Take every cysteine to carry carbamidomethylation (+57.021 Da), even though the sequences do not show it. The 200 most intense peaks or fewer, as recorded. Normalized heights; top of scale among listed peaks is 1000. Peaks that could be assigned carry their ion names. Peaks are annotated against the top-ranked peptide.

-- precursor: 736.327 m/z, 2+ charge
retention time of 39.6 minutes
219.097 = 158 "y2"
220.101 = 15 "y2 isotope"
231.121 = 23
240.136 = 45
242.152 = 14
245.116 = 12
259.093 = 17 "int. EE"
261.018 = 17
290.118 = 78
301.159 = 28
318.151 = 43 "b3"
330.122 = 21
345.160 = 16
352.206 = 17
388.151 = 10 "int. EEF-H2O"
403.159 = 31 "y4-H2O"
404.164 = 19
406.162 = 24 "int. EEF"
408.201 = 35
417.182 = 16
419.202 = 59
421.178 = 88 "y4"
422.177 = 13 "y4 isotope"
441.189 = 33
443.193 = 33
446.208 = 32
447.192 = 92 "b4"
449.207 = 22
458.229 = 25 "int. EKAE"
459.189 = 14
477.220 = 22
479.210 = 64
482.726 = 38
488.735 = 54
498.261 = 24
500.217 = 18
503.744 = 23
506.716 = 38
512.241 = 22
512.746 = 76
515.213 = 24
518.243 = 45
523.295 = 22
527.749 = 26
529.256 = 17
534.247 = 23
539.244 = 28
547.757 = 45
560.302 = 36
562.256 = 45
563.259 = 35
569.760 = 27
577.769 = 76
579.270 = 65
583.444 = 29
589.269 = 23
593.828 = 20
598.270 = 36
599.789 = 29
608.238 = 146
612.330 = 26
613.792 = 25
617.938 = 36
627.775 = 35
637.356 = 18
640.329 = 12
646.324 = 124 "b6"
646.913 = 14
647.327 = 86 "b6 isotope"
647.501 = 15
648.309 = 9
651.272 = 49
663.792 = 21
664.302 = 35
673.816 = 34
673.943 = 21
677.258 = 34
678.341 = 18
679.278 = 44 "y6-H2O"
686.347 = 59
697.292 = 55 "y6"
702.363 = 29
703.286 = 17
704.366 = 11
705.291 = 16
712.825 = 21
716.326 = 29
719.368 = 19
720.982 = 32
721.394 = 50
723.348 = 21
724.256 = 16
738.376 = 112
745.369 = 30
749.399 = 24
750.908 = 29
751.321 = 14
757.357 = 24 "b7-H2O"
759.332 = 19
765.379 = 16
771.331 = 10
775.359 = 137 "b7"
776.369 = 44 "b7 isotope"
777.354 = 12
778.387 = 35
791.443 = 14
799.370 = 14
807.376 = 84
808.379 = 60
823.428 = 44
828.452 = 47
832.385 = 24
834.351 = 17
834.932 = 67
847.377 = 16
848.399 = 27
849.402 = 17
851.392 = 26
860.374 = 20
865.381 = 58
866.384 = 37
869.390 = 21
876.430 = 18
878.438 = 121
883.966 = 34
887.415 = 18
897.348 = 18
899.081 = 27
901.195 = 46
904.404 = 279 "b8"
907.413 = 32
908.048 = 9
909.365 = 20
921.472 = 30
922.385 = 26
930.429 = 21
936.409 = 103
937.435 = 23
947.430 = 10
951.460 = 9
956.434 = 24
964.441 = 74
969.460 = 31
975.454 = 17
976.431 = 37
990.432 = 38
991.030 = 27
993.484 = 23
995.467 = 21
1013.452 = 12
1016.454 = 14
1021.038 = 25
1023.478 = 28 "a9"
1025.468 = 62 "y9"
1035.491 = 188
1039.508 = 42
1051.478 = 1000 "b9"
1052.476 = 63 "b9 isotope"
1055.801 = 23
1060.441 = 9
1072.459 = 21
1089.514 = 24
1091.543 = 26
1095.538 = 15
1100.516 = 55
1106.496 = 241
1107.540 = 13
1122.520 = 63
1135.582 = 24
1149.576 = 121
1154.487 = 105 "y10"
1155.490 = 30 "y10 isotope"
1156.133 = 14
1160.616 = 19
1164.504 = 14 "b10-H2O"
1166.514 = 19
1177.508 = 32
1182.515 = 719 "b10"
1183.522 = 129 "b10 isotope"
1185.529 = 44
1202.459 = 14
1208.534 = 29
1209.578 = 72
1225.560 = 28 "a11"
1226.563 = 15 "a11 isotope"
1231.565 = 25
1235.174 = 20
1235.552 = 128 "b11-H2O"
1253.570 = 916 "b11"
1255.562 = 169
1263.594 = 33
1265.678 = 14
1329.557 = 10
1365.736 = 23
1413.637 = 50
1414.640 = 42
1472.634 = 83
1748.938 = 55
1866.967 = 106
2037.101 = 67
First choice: SMVEKAEEFMAAE (99%)
Modifications: none
Chemical formula: C62H98N14O23S2
Matched intensity: 43%
Bonds covered: 8 of 12
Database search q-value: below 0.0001
Taxon: Flavobacterium johnsoniae

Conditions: The specimen is from Flavobacterium johnsoniae. Digestion of the proteins employed trypsin. Instrument = timsTOF Pro.